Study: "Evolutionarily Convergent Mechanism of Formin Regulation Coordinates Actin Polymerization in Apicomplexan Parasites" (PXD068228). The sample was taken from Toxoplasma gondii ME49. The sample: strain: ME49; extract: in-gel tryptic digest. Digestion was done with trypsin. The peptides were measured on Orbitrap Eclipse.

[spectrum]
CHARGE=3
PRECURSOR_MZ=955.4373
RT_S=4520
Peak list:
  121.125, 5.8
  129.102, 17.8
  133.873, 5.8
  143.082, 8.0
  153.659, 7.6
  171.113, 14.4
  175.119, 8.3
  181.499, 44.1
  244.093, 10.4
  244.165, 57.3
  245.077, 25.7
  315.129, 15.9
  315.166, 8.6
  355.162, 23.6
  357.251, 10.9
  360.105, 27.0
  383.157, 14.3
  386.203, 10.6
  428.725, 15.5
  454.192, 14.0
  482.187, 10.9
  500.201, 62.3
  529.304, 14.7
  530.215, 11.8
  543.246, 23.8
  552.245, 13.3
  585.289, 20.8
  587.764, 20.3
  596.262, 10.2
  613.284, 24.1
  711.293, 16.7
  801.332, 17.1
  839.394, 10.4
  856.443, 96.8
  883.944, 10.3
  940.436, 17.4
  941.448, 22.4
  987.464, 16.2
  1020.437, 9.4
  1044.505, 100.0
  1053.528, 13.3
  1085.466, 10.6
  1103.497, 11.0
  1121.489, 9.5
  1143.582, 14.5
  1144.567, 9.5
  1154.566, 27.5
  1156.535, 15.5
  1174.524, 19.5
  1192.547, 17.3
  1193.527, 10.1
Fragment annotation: y2 at 244.165 | y3 at 357.251 | y5 at 529.304 | y8 at 856.443 | y8++ at 428.725 | y9 at 987.464 | y10 at 1044.505 | y11 at 1143.582 | b2 at 143.082 | b4 at 315.129 | b11 at 1020.437 | b12 at 1121.489 | b13 at 1192.547 | y1-H2O at 129.102 | b12-H2O at 1103.497 | b13-H2O at 1174.524 | internal AV at 171.113 | internal AGD at 244.093 | internal DE at 245.077 | internal DED at 360.105 | internal PTEGD at 500.201 | internal PTEGDI at 613.284
Leading candidate: AAGDVDTSTTTTAVDEDAVGMPTEGDIPK
How sure: 90%
PTMs: none
Molecular formula: C117H190N30O51S
Calculated mass: 2863.2917 Da
Precursor mass error: -0.6 ppm
Share of listed intensity explained: 58%
Bonds covered: 12 of 28
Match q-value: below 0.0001
From protein: Transmembrane protein (TGME49_258870, S8F787)
Location: 277-305
Measured neutral mass: 2863.290 Da
Order not shown by the fragments: G3-D4, V5-T11, V14-A18, P22-E24, G25-D26, P28-K29